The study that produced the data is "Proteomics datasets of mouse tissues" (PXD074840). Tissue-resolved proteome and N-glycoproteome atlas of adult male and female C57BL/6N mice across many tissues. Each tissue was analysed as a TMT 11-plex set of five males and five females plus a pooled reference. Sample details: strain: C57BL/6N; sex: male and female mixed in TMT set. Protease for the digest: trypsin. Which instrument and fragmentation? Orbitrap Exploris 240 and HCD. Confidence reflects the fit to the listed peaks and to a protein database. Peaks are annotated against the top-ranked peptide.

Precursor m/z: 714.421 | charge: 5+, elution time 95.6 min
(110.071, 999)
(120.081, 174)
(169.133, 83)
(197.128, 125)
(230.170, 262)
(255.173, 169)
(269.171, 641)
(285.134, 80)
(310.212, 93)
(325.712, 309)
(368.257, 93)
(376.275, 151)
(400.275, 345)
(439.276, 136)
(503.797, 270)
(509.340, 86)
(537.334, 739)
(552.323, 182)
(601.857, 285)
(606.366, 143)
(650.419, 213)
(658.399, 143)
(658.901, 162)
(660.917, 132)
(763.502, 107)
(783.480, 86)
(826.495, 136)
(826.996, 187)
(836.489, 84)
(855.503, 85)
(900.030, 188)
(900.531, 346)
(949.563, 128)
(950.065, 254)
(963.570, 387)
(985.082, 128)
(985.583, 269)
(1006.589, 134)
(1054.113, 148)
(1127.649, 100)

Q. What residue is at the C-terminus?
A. It is lysine (K).

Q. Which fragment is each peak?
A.
376.275  y1+
606.366  y3+
963.570  y6+
660.917  y7++
826.495  y10++
900.030  y11++
949.563  y12++
985.082  y13++
400.275  b2+
537.334  b3+
269.171  b3++
650.419  b4+
325.712  b4++
763.502  b5+
439.276  b6++
1006.589  b7+
503.797  b7++
552.323  b8++
601.857  b9++
658.399  b10++
509.340  a3+
169.133  internal PV-CO
197.128  internal PV
285.134  internal FH
310.212  internal PVI
110.071  immonium H
120.081  immonium F
230.170  tag ion
658.901  b10++ M+1
826.996  y10++ M+1
900.531  y11++ M+1
950.065  y12++ M+1
985.583  y13++ M+1

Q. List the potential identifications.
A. [+229.1629]-GIHLINEPVIFHAVFSMIK[+229.1629]PFLTEK[+229.1629] (confident)

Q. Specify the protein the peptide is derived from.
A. Alpha-tocopherol transfer protein (Ttpa, Q8BWP5), residues 193 to 217.

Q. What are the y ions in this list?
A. y1, y3, y6, y7, y10, y11, y12 and y13.

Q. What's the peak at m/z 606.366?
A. For m/z 606.366, the assignment is y3+: the last 3 residues (TEK), charge 1+.